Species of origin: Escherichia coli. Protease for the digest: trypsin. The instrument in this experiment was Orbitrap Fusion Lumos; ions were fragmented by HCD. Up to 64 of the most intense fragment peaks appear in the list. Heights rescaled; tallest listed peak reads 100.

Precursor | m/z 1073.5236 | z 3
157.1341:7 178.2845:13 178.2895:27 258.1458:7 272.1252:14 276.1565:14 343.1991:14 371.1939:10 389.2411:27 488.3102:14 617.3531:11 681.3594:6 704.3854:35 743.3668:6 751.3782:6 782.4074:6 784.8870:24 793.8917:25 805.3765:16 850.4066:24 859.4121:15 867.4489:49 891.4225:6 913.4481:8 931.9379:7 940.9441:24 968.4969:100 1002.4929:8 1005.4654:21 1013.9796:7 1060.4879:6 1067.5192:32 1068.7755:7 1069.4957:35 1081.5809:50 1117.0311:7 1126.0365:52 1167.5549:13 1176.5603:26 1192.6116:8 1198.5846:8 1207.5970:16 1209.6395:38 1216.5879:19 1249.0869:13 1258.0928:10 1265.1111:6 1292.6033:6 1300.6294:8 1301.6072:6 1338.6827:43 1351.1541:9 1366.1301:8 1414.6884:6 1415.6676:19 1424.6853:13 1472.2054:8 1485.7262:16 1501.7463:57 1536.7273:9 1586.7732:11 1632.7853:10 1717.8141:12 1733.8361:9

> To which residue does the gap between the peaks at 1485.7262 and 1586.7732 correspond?
Gap: 101.0470 | Match: threonine (T) | Residue mass: 101.0477

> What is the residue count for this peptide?
The peptide has 29 residues.

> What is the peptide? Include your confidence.
VDGVFTADPAKDPTATMYEQLTYSEVLEK
Confidence in the match: high, 99%
Runners-up: none in contention

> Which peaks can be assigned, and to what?
y2-H2O	258.1458
b3	272.1252
y2	276.1565
a4	343.1991
b4	371.1939
y3	389.2411
y4	488.3102
y5	617.3531
y6	704.3854
b15^2	743.3668
y12^2	751.3782
b16-H2O^2	784.8870
b16^2	793.8917
b8	805.3765
b17^2	859.4121
y7	867.4489
b18-H2O^2	931.9379
b18^2	940.9441
y8	968.4969
b19^2	1005.4654
b20-H2O^2	1060.4879
prec-H2O^3	1067.5192
b20^2	1069.4957
y9	1081.5809
b21-H2O^2	1117.0311
b21^2	1126.0365
b22-H2O^2	1167.5549
b22^2	1176.5603
y10-NH3	1192.6116
b12-H2O	1198.5846
y21^2	1207.5970
y10	1209.6395
b12	1216.5879
b23-H2O^2	1249.0869
b23^2	1258.0928
y22^2	1265.1111
b24-H2O^2	1292.6033
y23^2	1300.6294
b24^2	1301.6072
y11	1338.6827
y24^2	1351.1541
b25^2	1366.1301
b14	1414.6884
b26^2	1415.6676
y25^2	1424.6853
b27^2	1472.2054
b15	1485.7262
y12	1501.7463
b28^2	1536.7273
b16	1586.7732
y13	1632.7853
b17	1717.8141
y14	1733.8361